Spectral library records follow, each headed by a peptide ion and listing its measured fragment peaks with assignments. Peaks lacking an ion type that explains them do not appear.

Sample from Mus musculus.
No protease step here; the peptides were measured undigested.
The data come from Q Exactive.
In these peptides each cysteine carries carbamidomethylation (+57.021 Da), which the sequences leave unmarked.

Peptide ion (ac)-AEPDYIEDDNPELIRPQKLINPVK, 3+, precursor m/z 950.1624
102.055 7 immonium E
114.055 4 b1
129.102 5 y1-H2O
136.075 6 immonium Y
147.113 2 y1
169.133 2 internal PV-CO
185.092 2 internal PD-CO
197.128 1 internal PV
213.086 14 internal PD
243.097 4 b2
343.233 6 y3
376.149 15 internal PDY
455.175 6 b4
457.277 3 y4
489.234 3 internal PDYI
618.242 5 b5
1050.574 3 y18-H2O++
1192.740 3 y10
1197.650 2 y20++
1295.171 2 y22-NH3++
1303.700 6 y22++
1418.916 1 y12
1645.010 16 y14
1759.056 14 y15
1874.081 14 y16
1989.098 27 y17
2118.142 78 y18
2231.231 48 y19
2394.293 24 y20
2509.321 12 y21
2588.349 10 y22-H2O
2606.372 100 y22
2717.388 3 y23-H2O
Certainty: very strong, 99%

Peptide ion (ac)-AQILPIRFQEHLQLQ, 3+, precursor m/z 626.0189
102.055 21 immonium E
110.071 34 immonium H
114.055 39 b1
120.081 69 immonium F
130.049 15 y1-NH3
147.076 32 y1
214.118 11 a2
242.113 100 b2
242.148 14 y2-H2O
260.160 16 y2
327.202 9 a3
355.196 41 b3
370.206 7 y3-H2O
371.192 6 y3-NH3
771.410 7 internal PIRFQE
873.479 7 y14-NH3++
1391.741 27 y11-NH3
1408.753 100 y11
1488.845 13 b12
1504.836 11 y12-NH3
1521.846 71 y12
1616.878 14 b13
1634.927 43 y13
1744.973 7 y14-H2O
Certainty: very strong, 99%

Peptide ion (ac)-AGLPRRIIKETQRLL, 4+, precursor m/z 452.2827
114.055 4 b1
132.101 2 y1
401.285 2 y3
448.028 4 prec-NH3++++
512.321 2 y4-NH3
529.345 4 y4
630.390 5 y5
759.434 2 y6
1047.671 8 b9
1148.722 4 a10
1158.702 4 b10-H2O
1176.715 4 b10
1505.921 10 y12-NH3
1522.950 3 y12
1544.905 3 b13-NH3
1561.932 14 b13
1675.000 7 b14
1675.027 10 y14-H2O
1676.030 11 y14-NH3
1693.048 46 y14
1806.099 100 prec
Certainty: very strong, 99%